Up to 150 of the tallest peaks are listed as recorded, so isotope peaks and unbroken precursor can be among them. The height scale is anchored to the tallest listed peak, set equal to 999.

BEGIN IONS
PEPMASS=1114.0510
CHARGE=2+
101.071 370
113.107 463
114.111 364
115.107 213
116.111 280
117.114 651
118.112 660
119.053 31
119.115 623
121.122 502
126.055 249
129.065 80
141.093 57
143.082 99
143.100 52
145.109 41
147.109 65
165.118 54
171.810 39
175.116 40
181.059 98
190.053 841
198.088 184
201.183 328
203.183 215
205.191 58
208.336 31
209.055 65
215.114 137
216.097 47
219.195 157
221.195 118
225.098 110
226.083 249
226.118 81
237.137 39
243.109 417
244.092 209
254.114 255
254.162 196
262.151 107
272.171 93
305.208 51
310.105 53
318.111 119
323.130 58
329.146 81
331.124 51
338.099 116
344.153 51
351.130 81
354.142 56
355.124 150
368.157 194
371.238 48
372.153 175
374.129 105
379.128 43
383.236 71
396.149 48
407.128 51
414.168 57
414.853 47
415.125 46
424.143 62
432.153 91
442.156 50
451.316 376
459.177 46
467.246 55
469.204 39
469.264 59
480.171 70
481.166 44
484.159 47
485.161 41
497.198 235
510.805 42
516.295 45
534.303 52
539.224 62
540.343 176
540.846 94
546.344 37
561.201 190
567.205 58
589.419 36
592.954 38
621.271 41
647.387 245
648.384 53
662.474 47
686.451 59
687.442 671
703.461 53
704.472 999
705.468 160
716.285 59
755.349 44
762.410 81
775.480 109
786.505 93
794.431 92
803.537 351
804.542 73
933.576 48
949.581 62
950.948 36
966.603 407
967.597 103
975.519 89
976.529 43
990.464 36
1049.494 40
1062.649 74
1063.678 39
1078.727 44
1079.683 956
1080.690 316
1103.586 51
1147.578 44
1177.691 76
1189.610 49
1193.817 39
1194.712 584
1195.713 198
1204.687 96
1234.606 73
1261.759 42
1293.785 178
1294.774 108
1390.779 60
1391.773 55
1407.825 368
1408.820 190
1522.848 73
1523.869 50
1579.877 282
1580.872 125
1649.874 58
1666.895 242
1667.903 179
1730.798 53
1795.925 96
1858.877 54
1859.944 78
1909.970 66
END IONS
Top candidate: [Acetyl]-M[Oxidation]QNESGDNVDLYVPRK[iTRAQ8plex]
Chance of being right: 99%
Modifications: acetylation on the N-terminus, oxidation on M1 and an iTRAQ 8-plex tag on K16
Theoretical neutral mass: 2226.0894 Da
Error: -0.9 ppm
Source protein: 40S ribosomal protein S21 (PTTT1_LOCUS33654, A0A8J9SAC0)
Protein positions: 1-16
Precursor neutral mass: 2226.087 Da
Assigned peaks: 451.316 y1 +K[iTRAQ8plex], 704.472 y3 +PR, 803.537 y4 +V, 966.603 y5 +Y, 1079.683 y6 +L, 1194.712 y7 +D, 1293.785 y8 +V, 647.387 y8^2, 1407.825 y9 +N, 1522.848 y10 +D, 1579.877 y11 +G, 1666.895 y12 +S, 1795.925 y13 +E, 1909.970 y14 +N, 190.053 b1 +[Acetyl]-M[Oxidation], 318.111 b2 +Q, 432.153 b3 +N, 561.201 b4 +E, 687.442 y3-NH3, 786.505 y4-NH3, 949.581 y5-NH3, 1062.649 y6-NH3, 1177.691 y7-NH3, 1390.779 y9-NH3, 1649.874 y12-NH3, 254.114 b2-CH4SO, 368.157 b3-CH4SO, 415.125 b3-NH3, 497.198 b4-CH4SO, 215.114 internal QN-CO, 216.097 internal NE-CO, 226.083 internal NE-H2O, 243.109 internal QN, 244.092 internal NE, 254.162 internal PR, 329.146 internal DNV, 331.124 internal NES, 354.142 internal QNE-H2O, 372.153 internal QNE, 374.129 internal SGDN, 516.295 internal YVPR, 101.071 imm Q, 113.107 reporter, 114.111 reporter, 115.107 reporter, 116.111 reporter, 117.114 reporter, 118.112 reporter, 119.115 reporter, 121.122 reporter, 804.542 y4 isotope, 1080.690 y6 isotope, 1195.713 y7 isotope, 1391.773 y9-NH3 isotope, 1408.820 y9 isotope, 1580.872 y11 isotope, 1667.903 y12 isotope

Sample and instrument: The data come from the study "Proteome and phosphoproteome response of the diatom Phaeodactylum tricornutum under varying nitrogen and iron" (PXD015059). Biological source: Phaeodactylum tricornutum. The sample: material: cells. enzyme=trypsin. The peptides were measured on LTQ Orbitrap Velos.